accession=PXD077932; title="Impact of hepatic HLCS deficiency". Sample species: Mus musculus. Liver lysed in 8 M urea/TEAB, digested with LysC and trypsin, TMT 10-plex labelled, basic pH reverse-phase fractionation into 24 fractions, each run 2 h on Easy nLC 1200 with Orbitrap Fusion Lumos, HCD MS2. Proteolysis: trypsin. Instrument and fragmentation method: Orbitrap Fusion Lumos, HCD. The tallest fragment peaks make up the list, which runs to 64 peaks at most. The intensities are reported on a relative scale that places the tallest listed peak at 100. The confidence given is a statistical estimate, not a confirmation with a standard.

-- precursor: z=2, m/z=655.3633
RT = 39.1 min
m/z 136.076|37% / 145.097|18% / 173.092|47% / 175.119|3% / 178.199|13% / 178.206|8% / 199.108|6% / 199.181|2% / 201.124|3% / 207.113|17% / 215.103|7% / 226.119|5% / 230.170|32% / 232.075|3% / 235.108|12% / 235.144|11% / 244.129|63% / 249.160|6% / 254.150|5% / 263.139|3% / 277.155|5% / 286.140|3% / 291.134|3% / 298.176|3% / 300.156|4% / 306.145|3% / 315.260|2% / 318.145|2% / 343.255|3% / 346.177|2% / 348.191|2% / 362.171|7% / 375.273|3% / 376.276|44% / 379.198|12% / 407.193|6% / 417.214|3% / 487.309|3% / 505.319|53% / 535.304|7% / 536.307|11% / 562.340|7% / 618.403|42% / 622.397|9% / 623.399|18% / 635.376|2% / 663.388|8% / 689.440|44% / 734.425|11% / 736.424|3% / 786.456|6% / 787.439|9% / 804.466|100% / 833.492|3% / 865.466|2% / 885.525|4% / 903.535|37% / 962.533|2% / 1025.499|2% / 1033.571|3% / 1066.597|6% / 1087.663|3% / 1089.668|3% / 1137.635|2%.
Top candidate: YLAEVATGEK(+229.16)
Conf.: 0.99
Mods: a TMT 6/10/11-plex tag on K10 | Molecular formula: C56[13C]4H97N12[15N]O19 | Monoisotopic mass: 1308.7128 Da | Error: -0.6 ppm | Matched intensity: 27% | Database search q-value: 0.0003 | Protein match: 14-3-3 protein gamma (Ywhag, P61982) | Residues: 133-142 | Protein's organism: Mus musculus | Stretches of unproven order: Y1-L2
Peak identities:
m/z 376.276: y1+
m/z 505.319: y2+
m/z 562.340: y3+
m/z 663.388: y4+
m/z 734.425: y5+
m/z 833.492: y6+
m/z 962.533: y7+
m/z 1033.571: y8+
m/z 277.155: b2+
m/z 348.191: b3+
m/z 487.309: y2-H2O+
m/z 249.160: a2+
m/z 300.156: internal-AEV
m/z 136.076: Imm-Y
m/z 230.170: intact tag